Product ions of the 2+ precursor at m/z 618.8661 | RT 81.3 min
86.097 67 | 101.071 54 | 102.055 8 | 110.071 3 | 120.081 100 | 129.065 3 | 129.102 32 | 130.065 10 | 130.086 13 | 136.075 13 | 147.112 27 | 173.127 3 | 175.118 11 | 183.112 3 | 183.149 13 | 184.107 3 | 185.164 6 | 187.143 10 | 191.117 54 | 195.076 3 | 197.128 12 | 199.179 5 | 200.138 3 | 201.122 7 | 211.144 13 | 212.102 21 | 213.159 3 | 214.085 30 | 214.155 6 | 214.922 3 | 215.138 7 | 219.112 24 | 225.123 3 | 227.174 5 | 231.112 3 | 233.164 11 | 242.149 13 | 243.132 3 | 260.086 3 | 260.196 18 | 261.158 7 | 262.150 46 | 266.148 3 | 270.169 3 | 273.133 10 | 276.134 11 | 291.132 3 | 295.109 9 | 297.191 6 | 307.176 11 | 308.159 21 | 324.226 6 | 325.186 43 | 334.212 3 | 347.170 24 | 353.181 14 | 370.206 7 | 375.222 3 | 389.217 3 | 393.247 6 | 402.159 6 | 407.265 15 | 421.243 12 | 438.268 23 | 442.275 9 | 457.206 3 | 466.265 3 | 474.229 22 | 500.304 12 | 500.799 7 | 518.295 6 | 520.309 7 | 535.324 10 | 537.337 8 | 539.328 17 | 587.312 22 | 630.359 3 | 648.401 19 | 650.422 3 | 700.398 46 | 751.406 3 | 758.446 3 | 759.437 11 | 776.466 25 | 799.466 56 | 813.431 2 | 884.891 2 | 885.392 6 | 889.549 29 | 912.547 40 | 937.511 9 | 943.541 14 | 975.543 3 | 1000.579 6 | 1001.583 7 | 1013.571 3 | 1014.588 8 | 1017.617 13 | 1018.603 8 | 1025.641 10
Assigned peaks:
175.118,y_1 +R
262.150,y_2 +S
474.229,y_4 +PD
587.312,y_5 +L
700.398,y_6 +L
799.466,y_7 +V
912.547,y_8 +L
1025.641,y_9 +L
212.102,b_2 +NP
325.186,b_3 +L
438.268,b_4 +L
537.337,b_5 +V
650.422,b_6 +L
457.206,y_4-NH3
195.076,b_2-NH3
307.176,b_3-H2O
308.159,b_3-NH3
421.243,b_4-NH3
520.309,b_5-NH3
184.107,a_2
297.191,a_3
324.226,int(PLL)
86.097,imm. L/I
Top candidate: NPLLVLLPDSR (0.90)
PTMs: none
Error: -4.9 ppm
Intensity explained: 35%
Cleavages seen: 8 of 10
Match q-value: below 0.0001

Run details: Origin (species): Nasonia vitripennis. Cleaved with trypsin. The mass spectrometer used for acquisition was Q Exactive HF.